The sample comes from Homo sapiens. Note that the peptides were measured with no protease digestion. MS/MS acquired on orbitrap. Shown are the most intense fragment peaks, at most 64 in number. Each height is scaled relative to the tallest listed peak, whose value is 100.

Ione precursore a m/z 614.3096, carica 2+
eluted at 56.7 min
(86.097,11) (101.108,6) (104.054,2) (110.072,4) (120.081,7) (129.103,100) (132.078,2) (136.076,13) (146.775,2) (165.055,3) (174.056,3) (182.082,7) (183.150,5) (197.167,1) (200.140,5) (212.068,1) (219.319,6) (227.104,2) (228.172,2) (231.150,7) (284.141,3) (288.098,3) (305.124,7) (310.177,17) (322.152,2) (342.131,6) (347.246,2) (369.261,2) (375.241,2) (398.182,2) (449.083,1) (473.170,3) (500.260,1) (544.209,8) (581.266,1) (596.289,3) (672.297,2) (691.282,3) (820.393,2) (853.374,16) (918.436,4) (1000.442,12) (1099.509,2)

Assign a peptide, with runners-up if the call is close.
#1 KVFPEDMAKY, confident

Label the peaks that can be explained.
a1 101.108, immonium M 104.054, immonium F 120.081, immonium Y 136.076, y1 182.082, b2 228.172, y2 310.177, internal-PED 342.131, a3 347.246, b3 375.241, internal-PEDM 473.170, internal-PEDMA 544.209, y7 853.374, b8 918.436, y8 1000.442, y9 1099.509

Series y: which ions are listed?
y1, y2, y7, y8 and y9.

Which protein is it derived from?
Mediator of RNA polymerase II transcription subunit 10 (MED10, Q9BTT4), residues 115 to 124.

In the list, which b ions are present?
b2, b3 and b8.

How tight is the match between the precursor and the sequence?
Error +3.3 ppm vs. calculated m/z 614.3075.